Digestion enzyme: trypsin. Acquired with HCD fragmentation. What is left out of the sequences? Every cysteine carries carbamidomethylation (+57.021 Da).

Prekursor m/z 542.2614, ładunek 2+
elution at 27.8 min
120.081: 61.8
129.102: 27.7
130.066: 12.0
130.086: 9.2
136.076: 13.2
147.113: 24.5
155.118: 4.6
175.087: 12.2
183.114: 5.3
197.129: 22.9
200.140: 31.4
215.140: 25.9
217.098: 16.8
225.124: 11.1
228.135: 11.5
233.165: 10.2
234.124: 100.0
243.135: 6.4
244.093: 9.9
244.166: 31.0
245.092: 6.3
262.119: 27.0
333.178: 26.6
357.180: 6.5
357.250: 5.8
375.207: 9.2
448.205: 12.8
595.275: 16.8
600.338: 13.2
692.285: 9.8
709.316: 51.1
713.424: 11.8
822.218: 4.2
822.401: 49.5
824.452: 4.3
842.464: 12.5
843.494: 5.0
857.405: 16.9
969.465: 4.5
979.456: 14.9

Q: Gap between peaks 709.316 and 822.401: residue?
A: Peak-to-peak difference 113.085; matches leucine or isoleucine (L/I), residue mass 113.084.

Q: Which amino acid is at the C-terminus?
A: Lysine, symbol K.

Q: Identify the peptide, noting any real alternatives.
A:
1. NFINFDGEK, 0.99

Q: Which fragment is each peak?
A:
| m/z | ion |
|---|---|
| 234.12 | a2 |
| 120.08 | imm. F |
| 709.32 | y6 |
| 822.40 | y7 |
| 200.14 | int IN-CO |
| 129.10 | y1-H2O |
| 262.12 | b2 |
| 333.18 | y3 |
| 147.11 | y1 |
| 595.28 | y5 |
| 448.21 | y4 |
| 228.14 | int IN |
| 692.29 | y6-NH3 |
| 375.21 | b3 |
| 130.09 | y1-NH3 |
| 245.09 | b2-NH3 |
| 969.47 | y8 |

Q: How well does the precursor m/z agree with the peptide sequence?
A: +4.6 ppm, based on a calculated m/z of 542.2589.

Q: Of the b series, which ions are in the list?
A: b2 and b3.

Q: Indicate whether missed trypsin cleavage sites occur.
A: It has none.

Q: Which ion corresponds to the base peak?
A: Peak m/z 234.124 -> a2: the first 2 residues (NF), charge 1+, minus CO.